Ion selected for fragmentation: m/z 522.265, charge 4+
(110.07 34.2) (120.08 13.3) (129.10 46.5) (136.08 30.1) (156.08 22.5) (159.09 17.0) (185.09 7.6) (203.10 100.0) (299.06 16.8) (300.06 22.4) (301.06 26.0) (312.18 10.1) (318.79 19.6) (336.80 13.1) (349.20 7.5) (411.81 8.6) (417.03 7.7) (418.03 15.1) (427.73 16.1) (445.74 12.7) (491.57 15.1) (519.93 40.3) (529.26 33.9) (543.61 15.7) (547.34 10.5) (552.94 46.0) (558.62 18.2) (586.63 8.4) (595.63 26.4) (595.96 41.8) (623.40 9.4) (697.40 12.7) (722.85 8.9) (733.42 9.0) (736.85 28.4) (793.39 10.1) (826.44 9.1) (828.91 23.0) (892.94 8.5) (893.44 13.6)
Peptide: TRKPVDEYKDCHLAQVPS
How sure: high
Lower-ranked matches: none in contention
Mods: none | Matched intensity: 54% | Bonds covered: 7 of 17 | Protein's organism: Homo sapiens
Annotated peaks: {"203.10": "y2", "697.40": "b6", "349.20": "b6^2+", "826.44": "b7", "736.85": "b12^2+", "491.57": "b12^3+", "793.39": "b13^2+", "529.26": "b13^3+", "828.91": "b14^2+", "552.94": "b14^3+", "892.94": "b15^2+", "595.63": "b15^3+", "185.09": "y2-H2O", "110.07": "immonium H", "136.08": "immonium Y", "595.96": "b15^3+ iso1", "893.44": "b15^2+ iso1"}

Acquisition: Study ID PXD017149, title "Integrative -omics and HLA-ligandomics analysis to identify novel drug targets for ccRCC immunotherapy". The sample was prepared from Homo sapiens. Experimental condition: material: tumor tissue; clinical group: clear cell renal cell carcinoma; extract: HLA class II peptides (Tü39 and L243 immunoprecipitation). Take into account that no protease digestion was applied to these peptides. Measured on LTQ Orbitrap (HCD).